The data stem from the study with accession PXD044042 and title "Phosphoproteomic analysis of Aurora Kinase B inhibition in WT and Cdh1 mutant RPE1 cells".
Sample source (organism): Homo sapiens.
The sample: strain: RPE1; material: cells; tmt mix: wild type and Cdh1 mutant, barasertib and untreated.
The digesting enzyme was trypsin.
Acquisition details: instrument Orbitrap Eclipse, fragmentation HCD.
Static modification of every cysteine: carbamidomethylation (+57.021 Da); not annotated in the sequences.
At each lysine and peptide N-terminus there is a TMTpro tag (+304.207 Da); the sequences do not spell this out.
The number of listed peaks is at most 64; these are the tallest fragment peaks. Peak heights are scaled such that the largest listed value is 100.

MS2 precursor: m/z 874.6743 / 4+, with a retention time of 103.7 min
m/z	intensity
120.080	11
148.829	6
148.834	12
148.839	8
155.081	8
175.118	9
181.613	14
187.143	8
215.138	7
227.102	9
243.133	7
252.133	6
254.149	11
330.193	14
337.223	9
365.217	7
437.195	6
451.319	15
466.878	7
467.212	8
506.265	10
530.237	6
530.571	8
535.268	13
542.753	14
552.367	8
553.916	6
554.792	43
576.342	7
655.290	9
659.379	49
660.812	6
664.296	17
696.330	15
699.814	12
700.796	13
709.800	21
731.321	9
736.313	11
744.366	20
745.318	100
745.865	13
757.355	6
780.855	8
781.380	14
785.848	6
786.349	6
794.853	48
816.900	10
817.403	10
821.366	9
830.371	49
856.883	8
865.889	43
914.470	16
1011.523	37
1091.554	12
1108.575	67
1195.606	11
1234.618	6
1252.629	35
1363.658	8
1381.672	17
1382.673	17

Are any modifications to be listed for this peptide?
Yes, the peptide is modified: phosphorylation on T3.

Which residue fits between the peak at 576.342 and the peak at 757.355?
The gap amounts to 181.013; the matching residue is threonine (T) with phosphorylation at residue mass 181.014.

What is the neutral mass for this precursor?
Evaluating 4 × (m/z − 1.00728) gives 3494.668 Da.

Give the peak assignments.
immonium F = 120.08, internal-PG = 155.08, y(1)+ = 175.12, internal-TL-CO = 187.14, internal-TL = 215.14, internal-LE = 243.13, internal-PPG = 252.13, b(3)-H3PO4++ = 330.19, internal-PPGI = 365.22, y(9)++ = 506.27, b(6)++ = 542.75, y(10)++ = 554.79, b(2)+ = 576.34, b(3)-H3PO4+ = 659.38, b(9)-H3PO4++ = 660.81, b(10)-H3PO4++ = 696.33, b(9)-H2O++ = 700.80, b(9)++ = 709.80, b(10)-H2O++ = 736.31, y(6)+ = 744.37, b(10)++ = 745.32, b(11)-H3PO4++ = 745.87, b(3)+ = 757.36, b(12)-H3PO4++ = 781.38, b(11)-H2O++ = 785.85, b(11)-H2O++ iso1 = 786.35, b(11)++ = 794.85, b(13)-H3PO4++ = 816.90, b(13)-H3PO4++ iso1 = 817.40, b(12)-H2O++ = 821.37, b(12)++ = 830.37, b(13)-H2O++ = 856.88, b(13)++ = 865.89, y(8)+ = 914.47, y(9)+ = 1011.52, y(10)-NH3+ = 1091.55, y(10)+ = 1108.58, y(11)+ = 1195.61, y(12)-H2O+ = 1234.62, y(12)+ = 1252.63, y(13)-H2O+ = 1363.66, y(13)+ = 1381.67, y(13)+ iso1 = 1382.67

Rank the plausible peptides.
RDT[+79.9663]PTESSCAVAAIGTLEGSPPGISTSFFR (prob. 99%)

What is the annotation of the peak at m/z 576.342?
m/z 576.342 represents b(2)+, namely the first 2 residues (RD), charge 1+.

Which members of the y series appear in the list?
y1, y6, y8, y9, y10, y11, y12 and y13.

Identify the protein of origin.
Isoform 2 of [F-actin]-monooxygenase MICAL2 (MICAL2, O94851-2), residues 672 to 701 (not unique: other genes encoding it, 1).